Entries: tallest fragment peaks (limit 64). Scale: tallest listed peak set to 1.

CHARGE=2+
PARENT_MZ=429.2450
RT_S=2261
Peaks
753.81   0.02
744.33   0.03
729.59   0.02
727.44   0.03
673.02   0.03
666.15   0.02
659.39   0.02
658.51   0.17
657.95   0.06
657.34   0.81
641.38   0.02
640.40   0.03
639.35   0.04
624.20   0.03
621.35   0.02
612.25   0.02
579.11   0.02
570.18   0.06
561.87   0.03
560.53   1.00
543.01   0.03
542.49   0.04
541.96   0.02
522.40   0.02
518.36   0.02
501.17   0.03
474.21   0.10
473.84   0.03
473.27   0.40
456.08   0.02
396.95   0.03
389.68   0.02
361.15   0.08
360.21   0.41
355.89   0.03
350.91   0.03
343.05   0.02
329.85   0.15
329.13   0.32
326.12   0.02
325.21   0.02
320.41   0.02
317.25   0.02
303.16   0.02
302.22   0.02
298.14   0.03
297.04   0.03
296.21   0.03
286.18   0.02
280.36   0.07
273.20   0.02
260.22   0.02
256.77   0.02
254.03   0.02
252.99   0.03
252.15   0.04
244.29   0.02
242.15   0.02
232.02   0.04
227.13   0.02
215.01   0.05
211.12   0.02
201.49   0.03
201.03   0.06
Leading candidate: LSPSVQAR
Confidence in the match: 0.75
Neutral mass: 856.475 Da
Annotated peaks: 560.53 [y5], 657.34 [y6], 473.27 [y4], 329.13 [y6^2], 201.03 [b2], 639.35 [y6-H2O], 744.33 [y7], 727.44 [y7-NH3]

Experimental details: Sample from Arabidopsis thaliana. Protein digestion was performed with trypsin. Acquisition details: instrument Orbitrap Fusion, fragmentation HCD. MS2 resolution: low (0.5 m/z tolerance).